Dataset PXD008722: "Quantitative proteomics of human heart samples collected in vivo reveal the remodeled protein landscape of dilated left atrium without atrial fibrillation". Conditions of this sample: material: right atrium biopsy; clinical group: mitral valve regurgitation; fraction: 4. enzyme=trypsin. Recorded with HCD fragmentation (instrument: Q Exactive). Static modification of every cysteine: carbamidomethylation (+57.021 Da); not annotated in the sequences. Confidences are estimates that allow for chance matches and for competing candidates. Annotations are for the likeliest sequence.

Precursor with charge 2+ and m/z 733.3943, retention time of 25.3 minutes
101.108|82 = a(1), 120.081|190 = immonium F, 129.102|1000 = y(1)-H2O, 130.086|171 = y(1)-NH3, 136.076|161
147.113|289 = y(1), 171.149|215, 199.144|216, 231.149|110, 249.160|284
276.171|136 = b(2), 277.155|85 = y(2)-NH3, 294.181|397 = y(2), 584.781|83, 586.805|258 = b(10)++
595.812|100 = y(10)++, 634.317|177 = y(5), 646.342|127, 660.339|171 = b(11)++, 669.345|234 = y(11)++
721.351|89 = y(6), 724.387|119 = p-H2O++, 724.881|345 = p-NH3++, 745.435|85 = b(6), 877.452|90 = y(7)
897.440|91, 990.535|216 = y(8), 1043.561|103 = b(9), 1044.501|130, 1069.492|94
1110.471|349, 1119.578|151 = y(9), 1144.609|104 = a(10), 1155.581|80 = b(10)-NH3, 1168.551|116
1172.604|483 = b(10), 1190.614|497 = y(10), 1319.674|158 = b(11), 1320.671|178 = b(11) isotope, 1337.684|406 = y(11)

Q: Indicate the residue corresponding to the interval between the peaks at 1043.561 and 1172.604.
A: The gap is 129.043, which matches glutamate (E), residue mass 129.043.

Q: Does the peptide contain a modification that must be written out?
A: None.

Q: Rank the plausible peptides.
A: KFAELRSPNEFK
Match probability: 99%
Other possibilities: nothing close

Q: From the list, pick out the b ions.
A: b2, b6, b9, b10 and b11.